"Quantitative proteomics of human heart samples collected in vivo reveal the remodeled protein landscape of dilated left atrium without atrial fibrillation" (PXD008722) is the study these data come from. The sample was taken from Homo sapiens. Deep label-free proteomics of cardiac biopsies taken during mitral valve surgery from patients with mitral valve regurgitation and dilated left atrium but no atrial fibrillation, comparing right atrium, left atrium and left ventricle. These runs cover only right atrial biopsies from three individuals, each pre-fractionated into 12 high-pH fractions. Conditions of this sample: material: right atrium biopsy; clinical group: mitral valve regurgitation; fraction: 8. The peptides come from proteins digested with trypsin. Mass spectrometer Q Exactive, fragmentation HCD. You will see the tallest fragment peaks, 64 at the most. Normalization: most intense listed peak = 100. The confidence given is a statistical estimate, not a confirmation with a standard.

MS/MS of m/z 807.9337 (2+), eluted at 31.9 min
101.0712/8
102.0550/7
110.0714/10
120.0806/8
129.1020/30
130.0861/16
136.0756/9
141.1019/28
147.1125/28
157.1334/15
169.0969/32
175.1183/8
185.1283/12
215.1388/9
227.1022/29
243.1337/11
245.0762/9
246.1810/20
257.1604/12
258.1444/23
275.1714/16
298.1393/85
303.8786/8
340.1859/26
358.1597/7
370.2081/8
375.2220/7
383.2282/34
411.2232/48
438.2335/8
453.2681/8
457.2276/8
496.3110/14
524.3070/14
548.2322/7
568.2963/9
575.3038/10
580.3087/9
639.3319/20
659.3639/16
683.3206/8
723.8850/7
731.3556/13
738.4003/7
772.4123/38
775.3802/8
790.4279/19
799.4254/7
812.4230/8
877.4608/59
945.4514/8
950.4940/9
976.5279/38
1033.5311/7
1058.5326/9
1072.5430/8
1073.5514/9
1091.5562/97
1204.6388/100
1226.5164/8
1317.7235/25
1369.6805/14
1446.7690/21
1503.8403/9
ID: APEIIDVSSKAEEVK - very strong
Modifications: none
Monoisotopic mass: 1613.8512 Da
Error: +1.0 ppm
Share of listed intensity explained: 78%
Backbone bonds with an ion: 12 of 14
Observed mass: 1613.853 Da
Assignments: 147.1125: y1 +K | 246.1810: y2 +V | 375.2220: y3 +E | 575.3038: y5 +AE | 790.4279: y7 +SK | 877.4608: y8 +S | 976.5279: y9 +V | 1091.5562: y10 +D | 1204.6388: y11 +I | 1317.7235: y12 +I | 659.3639: y12++ | 1446.7690: y13 +E | 723.8850: y13++ | 772.4123: y14++ +P | 169.0969: b2 +AP | 298.1393: b3 +E | 411.2232: b4 +I | 524.3070: b5 +I | 639.3319: b6 +D | 738.4003: b7 +V | 1369.6805: b13 | 129.1020: y1-H2O | 130.0861: y1-NH3 | 1073.5514: y10-H2O | 141.1019: a2 | 383.2282: a4 | 496.3110: a5 | 799.4254: prec-NH3++ | 215.1388: internal EI-CO | 227.1022: internal PE | 243.1337: internal EI | 340.1859: internal PEI | 358.1597: internal EEV | 453.2681: internal PEII | 568.2963: internal PEIID | 102.0550: imm. E